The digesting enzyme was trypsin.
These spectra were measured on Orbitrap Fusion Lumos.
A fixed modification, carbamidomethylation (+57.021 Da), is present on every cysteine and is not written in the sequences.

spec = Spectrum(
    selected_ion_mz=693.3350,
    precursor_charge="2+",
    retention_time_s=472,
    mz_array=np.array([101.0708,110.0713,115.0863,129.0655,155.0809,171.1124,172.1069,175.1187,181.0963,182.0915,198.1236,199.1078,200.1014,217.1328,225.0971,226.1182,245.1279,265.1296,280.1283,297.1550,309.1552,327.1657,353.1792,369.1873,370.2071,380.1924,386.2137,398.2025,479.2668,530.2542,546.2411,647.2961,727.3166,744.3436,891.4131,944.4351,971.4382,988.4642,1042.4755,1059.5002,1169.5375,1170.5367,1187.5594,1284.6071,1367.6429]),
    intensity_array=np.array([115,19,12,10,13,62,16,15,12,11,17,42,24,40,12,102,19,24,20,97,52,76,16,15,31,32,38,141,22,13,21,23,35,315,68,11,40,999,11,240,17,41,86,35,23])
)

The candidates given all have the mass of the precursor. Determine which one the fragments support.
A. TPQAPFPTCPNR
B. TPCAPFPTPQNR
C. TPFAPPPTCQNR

Option: A; peptide: TPQAPFPTCPNR. Ion matches (b and y): 14 for A, 4 for B and 4 for C.

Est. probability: 99%
Peaks accounted for:
y8 988.46
y6 744.34
y9 1059.50
b4 398.20
imm. Q 101.07
internal-PQ 226.12
internal-PQA 297.16
y10 1187.56
b3 327.17
y7 891.41
a2 171.11
b3-H2O 309.16
b2 199.11
y10-NH3 1170.54
internal-PF-CO 217.13
y8-NH3 971.44
y3 386.21
y6-NH3 727.32
y11 1284.61
b4-H2O 380.19
a4 370.21
internal-QA 200.10
y5 647.30
y4 546.24
internal-PF 245.13
internal-PQ-CO 198.12
internal-QA-CO 172.11
y3-NH3 369.19
y1 175.12
y9(2+) 530.25
b2-H2O 181.10
y9-NH3 1042.48